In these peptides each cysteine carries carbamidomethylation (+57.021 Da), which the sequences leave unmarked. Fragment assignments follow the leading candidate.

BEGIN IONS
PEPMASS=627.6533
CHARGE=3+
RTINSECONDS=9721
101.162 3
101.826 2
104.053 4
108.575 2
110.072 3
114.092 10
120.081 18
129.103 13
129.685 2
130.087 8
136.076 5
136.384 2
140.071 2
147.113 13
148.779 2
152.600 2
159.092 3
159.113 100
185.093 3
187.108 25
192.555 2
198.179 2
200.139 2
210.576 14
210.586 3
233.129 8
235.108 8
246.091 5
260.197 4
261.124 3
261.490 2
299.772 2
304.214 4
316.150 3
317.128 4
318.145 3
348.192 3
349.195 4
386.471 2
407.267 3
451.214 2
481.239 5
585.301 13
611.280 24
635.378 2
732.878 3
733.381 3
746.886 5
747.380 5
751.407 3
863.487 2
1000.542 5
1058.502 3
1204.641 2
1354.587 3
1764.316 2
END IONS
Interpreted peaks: 147.113 is y1; 260.197 is y2; 407.267 is y3; 635.378 is y5; 863.487 is y7; 1000.542 is y8; 1204.641 is y10; 732.878 is y12(2+); 187.108 is b2; 316.150 is b3; 129.103 is y1-H2O; 130.087 is y1-NH3; 733.381 is y6-NH3; 159.113 is a2; 233.129 is int PY-CO; 261.124 is int PY; 318.145 is int PYG; 110.072 is Imm-H; 120.081 is Imm-F; 136.076 is Imm-Y
Sequence: SVETPYGFHLDLDFLK (confidence 99%)
Modified residues: none
Calculated mass: 1879.9356 Da
Bonds covered: 10 of 15
Order not shown by the fragments: S1-V2, P5-Y6, G7-F8, L10-D11, L12-D13

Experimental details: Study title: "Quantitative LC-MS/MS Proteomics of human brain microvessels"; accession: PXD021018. Sample organism: Homo sapiens. Sample conditions: material: brain microvessels; extract: tryptic peptides (FASP). The proteins had been digested by trypsin. Precursors were fragmented using HCD; instrument: Q Exactive HF.